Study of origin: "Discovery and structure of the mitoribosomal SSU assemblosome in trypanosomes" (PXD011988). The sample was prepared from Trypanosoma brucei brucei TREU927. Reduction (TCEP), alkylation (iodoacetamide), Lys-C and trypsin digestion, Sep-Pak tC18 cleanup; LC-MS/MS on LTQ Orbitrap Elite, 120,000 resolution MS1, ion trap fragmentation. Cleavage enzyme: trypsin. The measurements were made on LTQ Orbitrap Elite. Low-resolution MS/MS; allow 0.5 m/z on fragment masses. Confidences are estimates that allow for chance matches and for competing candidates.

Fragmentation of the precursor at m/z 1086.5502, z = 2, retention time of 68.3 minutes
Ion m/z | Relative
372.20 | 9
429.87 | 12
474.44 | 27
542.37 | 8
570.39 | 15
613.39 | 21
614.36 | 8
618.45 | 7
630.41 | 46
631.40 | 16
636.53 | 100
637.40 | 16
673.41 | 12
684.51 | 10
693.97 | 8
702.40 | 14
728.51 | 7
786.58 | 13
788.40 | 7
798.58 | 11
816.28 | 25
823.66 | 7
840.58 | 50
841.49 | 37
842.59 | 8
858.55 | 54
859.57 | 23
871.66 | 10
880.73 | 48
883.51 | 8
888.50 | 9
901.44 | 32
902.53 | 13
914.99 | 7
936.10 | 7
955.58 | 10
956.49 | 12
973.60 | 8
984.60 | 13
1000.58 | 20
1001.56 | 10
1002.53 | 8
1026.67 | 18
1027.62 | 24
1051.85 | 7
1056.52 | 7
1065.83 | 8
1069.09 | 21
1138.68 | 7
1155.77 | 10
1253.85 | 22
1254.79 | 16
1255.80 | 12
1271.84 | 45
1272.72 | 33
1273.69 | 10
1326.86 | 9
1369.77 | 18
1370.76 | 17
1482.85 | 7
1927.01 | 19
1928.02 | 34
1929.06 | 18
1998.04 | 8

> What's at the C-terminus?
That is arginine (R).

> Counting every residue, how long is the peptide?
Residues: 19.

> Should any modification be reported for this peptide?
Negative.

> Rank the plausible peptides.
AVLEEMLDVQADLDRVEAR (almost certain, 99%)

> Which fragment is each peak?
| m/z | ion |
|---|---|
| 636.53 | y11++ |
| 858.55 | y7 |
| 880.73 | y15++ |
| 630.41 | y5 |
| 1271.84 | y11 |
| 1272.72 | y11 iso1 |
| 901.44 | b8 |
| 474.44 | y4 |
| 816.28 | y14++ |
| 1027.62 | y9-NH3 |
| 859.57 | y7 iso1 |
| 613.39 | y5-NH3 |
| 1000.58 | b9 |
| 1927.01 | b17 |
| 1026.67 | y9-H2O |
| 1369.77 | y12-NH3 |
| 1370.76 | y12-NH3 iso1 |
| 631.40 | y5 iso1 |
| 902.53 | b8 iso1 |
| 786.58 | b7 |
| 673.41 | b6 |
| 956.49 | y8-NH3 |
| 1001.56 | b9 iso1 |
| 955.58 | y8-H2O |
| 871.66 | y15-H2O++ |
| 614.36 | y5-NH3 iso1 |
| 1998.04 | b18 |
| 542.37 | b5 |
| 973.60 | y8 |
| 883.51 | b8-H2O |
| 693.97 | y12++ |
| 936.10 | y16-H2O++ |
| 1482.85 | y13-NH3 |
| 728.51 | y6-NH3 |

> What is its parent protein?
Uncharacterized protein (Tb06.4M18.330, Q584U8), residues 218 to 236.